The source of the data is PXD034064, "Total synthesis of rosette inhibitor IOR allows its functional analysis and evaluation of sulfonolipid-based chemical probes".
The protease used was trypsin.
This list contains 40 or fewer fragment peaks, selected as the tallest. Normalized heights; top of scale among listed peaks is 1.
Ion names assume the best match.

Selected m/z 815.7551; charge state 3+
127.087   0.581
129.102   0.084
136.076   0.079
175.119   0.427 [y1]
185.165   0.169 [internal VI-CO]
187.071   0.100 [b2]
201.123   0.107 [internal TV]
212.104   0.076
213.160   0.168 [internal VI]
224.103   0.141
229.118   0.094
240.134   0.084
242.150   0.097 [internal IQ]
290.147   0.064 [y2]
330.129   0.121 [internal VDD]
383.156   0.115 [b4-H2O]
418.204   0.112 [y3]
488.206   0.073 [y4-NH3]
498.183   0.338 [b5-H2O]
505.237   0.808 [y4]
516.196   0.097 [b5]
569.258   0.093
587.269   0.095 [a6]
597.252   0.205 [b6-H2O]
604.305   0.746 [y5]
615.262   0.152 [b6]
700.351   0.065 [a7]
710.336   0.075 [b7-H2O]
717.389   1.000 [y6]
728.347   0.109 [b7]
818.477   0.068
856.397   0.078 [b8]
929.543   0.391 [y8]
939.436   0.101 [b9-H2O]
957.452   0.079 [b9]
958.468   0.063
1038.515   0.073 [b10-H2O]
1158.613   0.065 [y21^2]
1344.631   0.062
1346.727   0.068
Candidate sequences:
1. EGVDDVIQTVSDSK[Carbamyl]LVLVSQDR (prob. 90%)
Modifications: carbamylation on K14
Error: +1.6 ppm
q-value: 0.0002
From protein: Eukaryotic translation initiation factor 3 subunit B (PTSG_00926, F2TXW4)
Species: Salpingoeca rosetta
Precursor neutral mass: 2444.243 Da
Residues whose order the peaks leave open: V3-D5, V10-K14, L15-V16